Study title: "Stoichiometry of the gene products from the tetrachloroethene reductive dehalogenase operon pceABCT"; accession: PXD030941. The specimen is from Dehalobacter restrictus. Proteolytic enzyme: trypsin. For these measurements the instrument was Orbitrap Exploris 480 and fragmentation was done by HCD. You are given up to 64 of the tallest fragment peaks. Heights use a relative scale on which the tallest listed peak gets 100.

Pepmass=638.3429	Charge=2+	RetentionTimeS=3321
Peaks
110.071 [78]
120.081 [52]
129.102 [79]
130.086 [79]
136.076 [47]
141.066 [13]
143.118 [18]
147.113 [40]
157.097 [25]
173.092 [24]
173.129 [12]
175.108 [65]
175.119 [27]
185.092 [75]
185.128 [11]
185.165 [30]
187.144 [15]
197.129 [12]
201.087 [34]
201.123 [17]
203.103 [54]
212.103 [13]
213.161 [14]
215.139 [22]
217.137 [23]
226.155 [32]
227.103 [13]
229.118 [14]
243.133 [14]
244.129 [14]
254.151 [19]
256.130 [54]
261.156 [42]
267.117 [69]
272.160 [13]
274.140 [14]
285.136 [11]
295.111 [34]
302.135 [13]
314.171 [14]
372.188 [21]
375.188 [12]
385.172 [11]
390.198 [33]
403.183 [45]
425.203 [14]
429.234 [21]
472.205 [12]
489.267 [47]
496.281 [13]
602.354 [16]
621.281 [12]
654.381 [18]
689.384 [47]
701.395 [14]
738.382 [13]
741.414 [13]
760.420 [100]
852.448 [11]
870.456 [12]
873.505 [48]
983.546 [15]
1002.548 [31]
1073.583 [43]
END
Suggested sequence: TTAEIASIVENK [firm]
Formula: C54H94N14O21
Error: -0.4 ppm
Bond coverage: 10 of 11
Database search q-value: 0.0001
Organism: Dehalobacter restrictus
Neutral mass: 1274.671 Da
Order taken from the database: none
Marked peaks:
ion	m/z
y7	760.420
y1-H2O	129.102
y1-NH3	130.086
b2-H2O	185.092
a2	175.108
b2	203.103
b3-H2O	256.130
y8	873.505
y6	689.384
y4	489.267
b4	403.183
y10	1073.583
y2	261.156
y1	147.113
int AE	201.087
y3	390.198
y9	1002.548
int IV-CO	185.165
int TA	173.092
int EI-CO	215.139
y3-H2O	372.188
int SIVE	429.234
int IAS-H2O	254.151
int SI	201.123
y5	602.354
b3	274.140
int IV	213.161
int AEI	314.171
int VE	229.118
int EI	243.133
y2-NH3	244.129
int IAS	272.160
int TAE	302.135
int SI-CO	173.129
a4	375.188
int IA	185.128
b4-H2O	385.172